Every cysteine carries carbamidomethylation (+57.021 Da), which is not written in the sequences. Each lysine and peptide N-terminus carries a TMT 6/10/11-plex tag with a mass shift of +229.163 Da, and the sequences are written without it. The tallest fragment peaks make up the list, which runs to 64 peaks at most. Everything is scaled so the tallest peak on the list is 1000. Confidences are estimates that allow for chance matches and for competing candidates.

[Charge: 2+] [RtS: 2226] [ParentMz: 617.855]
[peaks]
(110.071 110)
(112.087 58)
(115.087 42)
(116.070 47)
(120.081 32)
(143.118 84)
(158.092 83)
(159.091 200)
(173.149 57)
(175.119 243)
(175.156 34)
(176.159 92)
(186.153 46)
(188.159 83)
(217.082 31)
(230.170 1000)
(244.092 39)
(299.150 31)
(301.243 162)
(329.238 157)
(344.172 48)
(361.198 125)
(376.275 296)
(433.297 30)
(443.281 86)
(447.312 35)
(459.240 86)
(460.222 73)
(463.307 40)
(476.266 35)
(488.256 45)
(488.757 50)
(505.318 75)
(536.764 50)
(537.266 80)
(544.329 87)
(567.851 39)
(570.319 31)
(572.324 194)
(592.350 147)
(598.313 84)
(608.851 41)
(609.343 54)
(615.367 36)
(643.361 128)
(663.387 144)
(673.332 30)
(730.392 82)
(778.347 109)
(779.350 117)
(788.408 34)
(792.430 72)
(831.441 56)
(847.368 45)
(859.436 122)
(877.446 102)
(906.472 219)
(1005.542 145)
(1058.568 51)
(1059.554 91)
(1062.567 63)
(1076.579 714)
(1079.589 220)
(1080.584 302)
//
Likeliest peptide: VNEASEK, high
Formula: C47[13C]8H93N11[15N]2O18 | Calculated mass: 1233.6971 Da | Intensity explained: 43% | Backbone bonds with an ion: 6 of 6 | From protein: MIP17260p (Prip, D3DMU9) | Species: Drosophila melanogaster | Precursor neutral mass: 1233.695 Da
Ions assigned: 376.275 is y1; 505.318 is y2; 592.350 is y3; 663.387 is y4; 792.430 is y5; 906.472 is y6; 329.238 is b1; 443.281 is b2; 572.324 is b3; 643.361 is b4; 730.392 is b5; 859.436 is b6; 301.243 is a1; 544.329 is a3; 615.367 is a4; 831.441 is a6; 608.851 is precursor-H2O 2+; 609.343 is precursor-NH3 2+; 230.170 is whole tag

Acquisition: The origin of the sample is Drosophila melanogaster. Proteins were subjected to digestion with trypsin. Setup: Orbitrap Fusion, HCD.